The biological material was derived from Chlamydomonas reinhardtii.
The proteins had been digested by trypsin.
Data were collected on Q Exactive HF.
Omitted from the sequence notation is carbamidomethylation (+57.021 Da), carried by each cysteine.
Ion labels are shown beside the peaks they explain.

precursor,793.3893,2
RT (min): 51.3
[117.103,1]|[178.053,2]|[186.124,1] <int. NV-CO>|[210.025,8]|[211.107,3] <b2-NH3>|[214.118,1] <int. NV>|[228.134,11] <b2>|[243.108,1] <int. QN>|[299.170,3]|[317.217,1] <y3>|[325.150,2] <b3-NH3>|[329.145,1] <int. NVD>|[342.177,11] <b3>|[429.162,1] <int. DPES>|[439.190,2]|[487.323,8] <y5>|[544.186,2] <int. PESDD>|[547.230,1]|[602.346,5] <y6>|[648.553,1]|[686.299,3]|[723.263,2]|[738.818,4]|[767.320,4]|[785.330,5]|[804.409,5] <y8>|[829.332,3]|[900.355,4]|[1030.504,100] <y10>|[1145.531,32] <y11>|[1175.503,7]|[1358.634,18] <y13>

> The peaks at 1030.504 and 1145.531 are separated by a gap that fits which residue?
Gap 115.027: aspartate (D), residue mass 115.027.

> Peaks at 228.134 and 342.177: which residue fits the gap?
Observed difference: 114.043. Matching residue: asparagine (N). Residue mass: 114.043.

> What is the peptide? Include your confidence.
  VQNVDPESDDGLAVK (99%)

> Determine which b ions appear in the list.
b2 and b3.

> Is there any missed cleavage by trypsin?
Missed sites: 0.

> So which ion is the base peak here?
The annotation at m/z 1030.504 is y10, which stands for the last 10 residues (PESDDGLAVK), charge 1+.

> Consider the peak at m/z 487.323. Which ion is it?
It is y5 at m/z 487.323: the last 5 residues (GLAVK), charge 1+.